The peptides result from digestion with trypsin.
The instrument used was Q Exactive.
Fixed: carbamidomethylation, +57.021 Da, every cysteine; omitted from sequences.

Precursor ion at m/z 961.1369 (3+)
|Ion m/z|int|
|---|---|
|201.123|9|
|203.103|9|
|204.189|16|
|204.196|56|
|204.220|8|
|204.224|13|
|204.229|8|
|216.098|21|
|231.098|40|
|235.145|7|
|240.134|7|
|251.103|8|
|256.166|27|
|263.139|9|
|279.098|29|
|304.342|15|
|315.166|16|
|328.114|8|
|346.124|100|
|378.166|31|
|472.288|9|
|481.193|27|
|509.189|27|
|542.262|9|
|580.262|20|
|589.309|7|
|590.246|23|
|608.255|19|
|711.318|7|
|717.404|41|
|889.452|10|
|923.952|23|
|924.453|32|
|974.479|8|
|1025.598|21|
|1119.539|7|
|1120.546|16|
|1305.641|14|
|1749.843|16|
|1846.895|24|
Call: TEDYVIVNTPPFAESVTEGDIRWDK
Match probability: 90%
Modified residues: none
Theoretical neutral mass: 2880.3818 Da
Precursor mass error: +2.5 ppm
Backbone bonds with an ion: 11 of 24
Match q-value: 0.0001
Observed mass: 2880.389 Da
Order taken from the database: T1-E2, I6-N8, P11-E14, S15-V16, T17-E18, G19-D20, I21-K25
Interpreted peaks: b3 (346.12); y5 (717.40); b2 (231.10); y16^2+ 13C (924.45); int. DYV (378.17); int. DY (279.10); b4 (509.19); a4 (481.19); y16 (1846.90); y16^2+ (923.95); b5-H2O (590.25); y3-NH3^2+ (216.10); a5 (580.26); b5 (608.26); int. VNT (315.17); y15 (1749.84); y11 (1305.64); y7 (889.45); a2 (203.10); int. VT (201.12); int. YV (263.14); int. PPFAE (542.26); b3-H2O (328.11); y17^2+ (974.48); int. DY-CO (251.10); y9 (1119.54); int. YV-CO (235.15)